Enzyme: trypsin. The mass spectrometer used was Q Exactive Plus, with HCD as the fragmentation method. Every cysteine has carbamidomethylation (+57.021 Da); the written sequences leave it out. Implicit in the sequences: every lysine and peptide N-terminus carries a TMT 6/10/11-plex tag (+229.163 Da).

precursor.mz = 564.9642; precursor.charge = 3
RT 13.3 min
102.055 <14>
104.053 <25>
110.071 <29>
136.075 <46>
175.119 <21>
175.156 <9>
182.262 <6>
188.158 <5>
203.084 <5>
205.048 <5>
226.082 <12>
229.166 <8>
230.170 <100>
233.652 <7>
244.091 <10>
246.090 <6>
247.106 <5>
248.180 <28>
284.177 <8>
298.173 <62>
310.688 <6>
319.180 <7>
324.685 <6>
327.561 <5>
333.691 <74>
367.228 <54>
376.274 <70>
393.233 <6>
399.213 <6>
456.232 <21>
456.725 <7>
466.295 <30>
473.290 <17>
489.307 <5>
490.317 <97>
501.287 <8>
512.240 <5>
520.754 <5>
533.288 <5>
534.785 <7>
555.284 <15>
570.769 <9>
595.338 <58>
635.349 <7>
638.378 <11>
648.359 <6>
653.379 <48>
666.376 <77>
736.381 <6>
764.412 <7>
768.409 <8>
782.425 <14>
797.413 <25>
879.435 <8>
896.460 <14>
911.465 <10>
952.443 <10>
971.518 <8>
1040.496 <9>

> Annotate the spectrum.
102.055 [immonium E] | 104.053 [immonium M] | 110.071 [immonium H] | 136.075 [immonium Y] | 203.084 [internal-AM] | 226.082 [internal-NE-H2O] | 230.170 [intact tag] | 233.652 [b2^2] | 244.091 [internal-NE] | 246.090 [internal-MN] | 298.173 [b3^2] | 324.685 [b4-H2O^2] | 333.691 [b4^2] | 367.228 [b1] | 376.274 [y1] | 399.213 [b5^2] | 456.232 [b6^2] | 466.295 [b2] | 473.290 [y2-NH3] | 490.317 [y2] | 512.240 [b7-NH3^2] | 520.754 [b7^2] | 595.338 [b3] | 638.378 [a4] | 648.359 [b4-H2O] | 653.379 [y3] | 666.376 [b4] | 764.412 [y4-H2O] | 782.425 [y4] | 797.413 [b5] | 879.435 [y5-NH3] | 896.460 [y5] | 911.465 [b6] | 1040.496 [b7]

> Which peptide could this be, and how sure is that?
HVEAMNEYNK
Confidence in the match: very strong
Could also be: none

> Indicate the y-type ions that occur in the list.
y1, y2, y3, y4 and y5.